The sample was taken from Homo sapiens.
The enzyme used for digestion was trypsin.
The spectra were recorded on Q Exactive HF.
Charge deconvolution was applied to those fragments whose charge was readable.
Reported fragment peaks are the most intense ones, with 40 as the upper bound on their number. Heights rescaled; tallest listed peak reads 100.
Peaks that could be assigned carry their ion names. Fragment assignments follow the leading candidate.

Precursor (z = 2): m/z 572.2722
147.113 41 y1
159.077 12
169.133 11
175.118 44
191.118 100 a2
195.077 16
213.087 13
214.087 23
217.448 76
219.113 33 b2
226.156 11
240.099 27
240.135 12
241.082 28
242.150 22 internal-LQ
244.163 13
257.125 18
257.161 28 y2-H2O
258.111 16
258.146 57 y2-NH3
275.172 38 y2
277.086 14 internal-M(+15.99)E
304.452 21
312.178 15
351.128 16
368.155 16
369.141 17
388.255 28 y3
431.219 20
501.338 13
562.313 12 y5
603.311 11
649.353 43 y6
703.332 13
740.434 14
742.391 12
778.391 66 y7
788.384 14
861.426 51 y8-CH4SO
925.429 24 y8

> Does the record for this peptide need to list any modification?
Yes, list oxidation on M3.

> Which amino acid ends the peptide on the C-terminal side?
K, that is, lysine.

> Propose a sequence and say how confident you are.
AFM(+15.99)ESSSLQK - high

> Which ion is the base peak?
The ion observed at m/z 191.118 is a2. It represents the first 2 residues (AF), charge 1+, minus CO.

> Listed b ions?
b2.

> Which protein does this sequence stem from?
Tectonic-like complex member MKS1 (MKS1, Q9NXB0), residues 498 to 507.